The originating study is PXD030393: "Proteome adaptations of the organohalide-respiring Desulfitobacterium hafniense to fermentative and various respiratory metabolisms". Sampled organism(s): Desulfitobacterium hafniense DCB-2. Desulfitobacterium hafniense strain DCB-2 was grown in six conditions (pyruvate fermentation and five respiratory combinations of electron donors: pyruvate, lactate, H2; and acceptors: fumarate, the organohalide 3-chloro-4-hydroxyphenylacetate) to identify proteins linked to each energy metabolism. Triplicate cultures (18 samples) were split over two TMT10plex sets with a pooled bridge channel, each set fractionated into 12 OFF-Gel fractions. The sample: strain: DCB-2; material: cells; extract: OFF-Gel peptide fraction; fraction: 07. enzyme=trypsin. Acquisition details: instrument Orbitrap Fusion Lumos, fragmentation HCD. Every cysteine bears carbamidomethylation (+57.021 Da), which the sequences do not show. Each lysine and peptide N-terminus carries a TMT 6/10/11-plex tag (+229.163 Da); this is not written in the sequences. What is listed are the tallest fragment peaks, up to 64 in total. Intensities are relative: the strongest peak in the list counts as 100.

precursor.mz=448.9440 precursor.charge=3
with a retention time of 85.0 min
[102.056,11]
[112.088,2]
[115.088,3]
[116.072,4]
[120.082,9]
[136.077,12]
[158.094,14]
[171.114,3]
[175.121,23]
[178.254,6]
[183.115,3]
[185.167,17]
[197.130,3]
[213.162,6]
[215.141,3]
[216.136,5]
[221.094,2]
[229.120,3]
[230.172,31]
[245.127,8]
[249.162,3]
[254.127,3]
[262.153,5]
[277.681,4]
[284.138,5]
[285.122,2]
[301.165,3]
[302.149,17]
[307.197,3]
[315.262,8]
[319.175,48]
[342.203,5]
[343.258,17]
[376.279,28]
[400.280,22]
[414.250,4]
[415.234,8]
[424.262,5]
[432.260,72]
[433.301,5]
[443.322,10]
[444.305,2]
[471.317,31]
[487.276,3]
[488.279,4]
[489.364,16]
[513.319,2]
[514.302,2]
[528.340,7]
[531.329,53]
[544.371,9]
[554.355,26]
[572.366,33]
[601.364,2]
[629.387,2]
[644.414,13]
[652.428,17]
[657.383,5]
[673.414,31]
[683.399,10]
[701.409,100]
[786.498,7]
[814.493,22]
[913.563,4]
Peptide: IGATEIVIGSR 99%
Modifications: only the fixed ones | Monoisotopic mass: 1343.7976 Da | Mass error: +9.4 ppm | Bonds covered: 10 of 10 | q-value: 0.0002 | From protein: UspA domain protein (Dhaf_4616, B8FXL6) | Taxon: Desulfitobacterium hafniense | Stretches of unproven order: none
Fragment assignments: 701.409 is b_5 | 432.260 is y_4 | 531.329 is y_5 | 319.175 is y_3 | 572.366 is b_4 | 673.414 is a_5 | 230.172 is intact tag | 471.317 is b_3 | 554.355 is b_4-H2O | 175.121 is y_1 | 814.493 is b_6 | 400.280 is b_2 | 185.167 is IV-CO internal | 302.149 is y_3-NH3 | 343.258 is b_1 | 158.094 is y_1-NH3 | 644.414 is y_6 | 102.056 is imm E | 443.322 is a_3 | 683.399 is b_5-H2O | 544.371 is a_4 | 415.234 is y_4-NH3 | 315.262 is a_1 | 245.127 is y_2-NH3 | 786.498 is a_6 | 213.162 is IV internal | 342.203 is EIV internal | 262.153 is y_2 | 913.563 is b_7 | 414.250 is y_4-H2O | 301.165 is y_3-H2O | 171.114 is IG internal | 514.302 is y_5-NH3 | 112.088 is imm R-NH3 | 513.319 is y_5-H2O